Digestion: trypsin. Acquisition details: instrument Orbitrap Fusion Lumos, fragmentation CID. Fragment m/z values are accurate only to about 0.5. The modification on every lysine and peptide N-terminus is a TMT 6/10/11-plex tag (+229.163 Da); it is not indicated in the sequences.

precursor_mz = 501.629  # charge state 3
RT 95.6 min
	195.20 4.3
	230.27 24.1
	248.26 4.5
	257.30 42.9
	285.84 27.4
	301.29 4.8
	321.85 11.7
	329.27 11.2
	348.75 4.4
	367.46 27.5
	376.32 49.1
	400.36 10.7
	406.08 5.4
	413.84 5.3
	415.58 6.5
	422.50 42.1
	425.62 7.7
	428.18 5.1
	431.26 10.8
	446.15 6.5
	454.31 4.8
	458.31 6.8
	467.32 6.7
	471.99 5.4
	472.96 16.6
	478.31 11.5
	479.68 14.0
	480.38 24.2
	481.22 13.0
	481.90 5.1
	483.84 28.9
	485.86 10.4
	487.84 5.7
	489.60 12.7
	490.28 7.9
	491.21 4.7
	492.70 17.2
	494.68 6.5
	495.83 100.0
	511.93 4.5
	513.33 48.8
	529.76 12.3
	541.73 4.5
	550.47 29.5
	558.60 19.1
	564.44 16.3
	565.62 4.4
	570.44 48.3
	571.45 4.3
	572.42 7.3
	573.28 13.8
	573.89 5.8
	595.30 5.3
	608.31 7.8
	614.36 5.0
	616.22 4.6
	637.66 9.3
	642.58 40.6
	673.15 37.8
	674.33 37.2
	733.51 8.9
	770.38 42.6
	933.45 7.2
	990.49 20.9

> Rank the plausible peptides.
GILEQYGHK, 99%

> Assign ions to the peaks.
  376.32 y1
  570.44 y3
  285.84 y3^2
  733.51 y4
  367.46 y4^2
  431.26 y5^2
  321.85 b4^2
  770.38 b5
  933.45 b6
  467.32 b6^2
  564.44 b8^2
  458.31 b6-H2O^2
  257.30 y2^2 or b3^2
  400.36 b2 or y8-H2O^3
  513.33 y2 or b3
  990.49 y6 or b7
  571.45 y3+i

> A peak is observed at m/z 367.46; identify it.
Peak m/z 367.46 -> y4^2: the last 4 residues (YGHK), charge 2+.

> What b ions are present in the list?
b4, b5, b6 and b8.

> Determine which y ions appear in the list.
y1, y3, y4 and y5.

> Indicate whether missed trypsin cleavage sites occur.
None were missed.